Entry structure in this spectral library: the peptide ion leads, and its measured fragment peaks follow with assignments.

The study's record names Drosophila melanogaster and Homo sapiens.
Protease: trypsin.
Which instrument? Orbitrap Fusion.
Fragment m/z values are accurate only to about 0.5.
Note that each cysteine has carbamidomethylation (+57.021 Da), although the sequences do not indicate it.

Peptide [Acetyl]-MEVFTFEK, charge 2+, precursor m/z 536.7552
(671.23 100%) [y5]
(174.06 75%) [b1]
(120.05 74%) [immonium F]
(281.01 56%)
(423.12 53%) [y3]
(129.07 53%) [y1-H2O]
(146.04 52%) [a1]
(414.86 52%)
(524.16 52%) [y4]
(303.02 52%) [b2]
(298.91 52%)
(899.42 47%) [y7]
(770.33 47%) [y6]
(147.07 42%) [y1]
(771.32 39%)
(402.08 34%) [b3]
(175.13 32%)
(672.28 32%) [y5 iso1]
(525.02 31%)
(310.06 31%)
(502.23 31%)
(183.09 30%)
(168.97 30%)
(299.80 29%)
(258.06 29%) [y2-H2O]
(282.09 28%)
(276.18 27%) [y2]
(130.01 26%)
(199.22 25%)
(136.06 24%)
(424.01 24%)
(215.16 23%)
(730.28 23%)
(335.99 23%) [y5++]
(653.28 23%) [y5-H2O]
(518.03 23%)
(201.08 22%)
(444.26 22%)
(615.02 22%)
(519.37 21%)
Match probability: 0.99

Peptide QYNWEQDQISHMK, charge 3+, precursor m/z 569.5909
(502.21 100%) [y4]
(130.17 75%)
(247.14 68%)
(615.28 59%) [y5]
(129.17 57%) [y1-H2O]
(147.16 50%) [y1]
(136.19 49%) [immonium Y]
(159.18 49%) [immonium W]
(858.34 48%) [y7]
(278.20 46%) [y2]
(120.21 41%)
(558.15 39%) [y9++]
(273.34 36%)
(294.23 35%)
(485.29 34%)
(574.17 33%)
(363.53 32%)
(244.20 31%)
(703.21 30%) [b5-H2O]
(415.26 29%) [y3]
(726.26 29%)
(891.39 29%)
(561.32 29%)
(388.18 28%) [b3-H2O]
(389.15 27%)
(743.34 27%) [y6]
(264.20 27%) [a2]
(274.19 26%)
(225.16 25%)
(651.36 25%) [y10++]
(407.29 25%)
(563.51 24%)
(547.12 24%) [b8++]
(338.22 24%)
(356.14 24%)
(493.47 22%)
(986.34 22%) [y8]
(503.26 22%) [y4 iso1]
(484.46 21%)
(634.32 21%)
Match probability: 0.99

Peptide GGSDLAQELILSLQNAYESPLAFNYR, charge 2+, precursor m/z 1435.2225
(880.39 100%) [y7]
(670.19 98%) [y5]
(967.37 90%) [y8]
(871.15 82%) [b9]
(968.33 75%)
(984.41 59%) [b10]
(599.16 55%) [y4]
(881.27 43%) [y7 iso1]
(758.22 43%) [b8]
(452.17 41%) [y3]
(1097.38 41%) [b11]
(741.10 39%) [b8-NH3]
(853.43 39%)
(612.20 37%) [b7-NH3]
(671.13 37%) [y5 iso1]
(985.37 34%) [b10 iso1]
(600.04 34%)
(872.10 33%) [b9 iso1]
(844.26 33%)
(430.05 31%) [b5]
(1098.64 31%)
(442.11 31%)
(557.04 31%)
(826.31 31%)
(969.13 30%)
(740.13 29%) [b8-H2O]
(1096.45 29%) [y9]
(855.33 28%)
(371.19 27%)
(1772.67 26%) [y15]
(555.33 26%)
(854.39 25%)
(1099.52 24%)
(1686.90 23%)
(501.22 23%) [b6]
(175.07 22%) [y1]
(317.11 22%) [b4]
(483.09 21%) [b6-H2O]
(338.12 21%) [y2]
(742.95 19%)
Match probability: 0.99

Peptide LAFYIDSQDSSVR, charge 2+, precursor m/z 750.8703
(893.34 100%) [y8]
(1006.39 76%) [y9]
(120.35 52%) [immonium F]
(778.36 43%) [y7]
(332.31 36%) [b3]
(283.29 34%)
(185.26 33%) [b2]
(1169.44 31%) [y10]
(894.28 31%) [y8 iso1]
(1007.35 31%) [y9 iso1]
(311.27 22%)
(448.36 19%) [y4]
(467.32 18%) [a4]
(136.29 16%) [immonium Y]
(157.28 15%) [a2]
(287.34 15%)
(1170.40 15%) [y10 iso1]
(495.25 14%) [b4]
(563.33 12%) [y5]
(779.33 11%) [y7 iso1]
(691.37 10%) [y6]
(382.27 9%)
(249.35 9%)
(175.32 8%) [y1]
(1316.51 6%) [y11]
(333.26 5%)
(876.37 5%) [y8-NH3]
(875.38 5%) [y8-H2O]
(277.36 5%)
(361.33 4%) [y3]
(284.26 4%)
(424.30 4%)
(659.00 4%) [y11++]
(219.27 4%)
(1317.54 3%) [y11 iso1]
(580.40 3%) [a5]
(450.29 3%)
(468.25 3%)
(989.40 3%) [y9-NH3]
(449.35 3%) [y4 iso1]
Match probability: 0.99

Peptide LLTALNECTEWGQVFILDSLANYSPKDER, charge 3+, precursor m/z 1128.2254
(304.16 100%) [y2]
(731.18 85%) [y6]
(1026.58 83%) [y18++]
(227.11 74%) [b2]
(644.22 71%) [y5]
(381.05 71%)
(1119.63 69%) [y19++]
(199.11 64%) [a2]
(328.12 60%) [b3]
(1122.94 54%)
(399.15 52%) [b4]
(1184.62 44%)
(645.24 40%)
(1079.32 39%) [y9]
(1027.59 38%)
(1120.42 36%)
(934.03 36%) [y16++]
(1080.37 34%) [y9 iso1]
(1235.49 33%)
(173.07 31%)
(1008.31 31%) [y8]
(175.05 31%) [y1]
(484.20 30%)
(732.17 30%) [y6 iso1]
(894.26 28%) [y7]
(1013.40 28%)
(697.89 28%) [y12++]
(286.15 28%)
(419.14 27%) [y3]
(400.18 27%)
(1201.43 27%)
(382.13 26%)
(371.17 25%) [a4]
(799.22 25%) [b14-H2O++]
(1009.36 25%) [y8 iso1]
(428.11 25%)
(372.13 25%)
(1102.44 24%)
(310.15 24%) [b3-H2O]
(512.10 24%) [b5]
Match probability: 0.99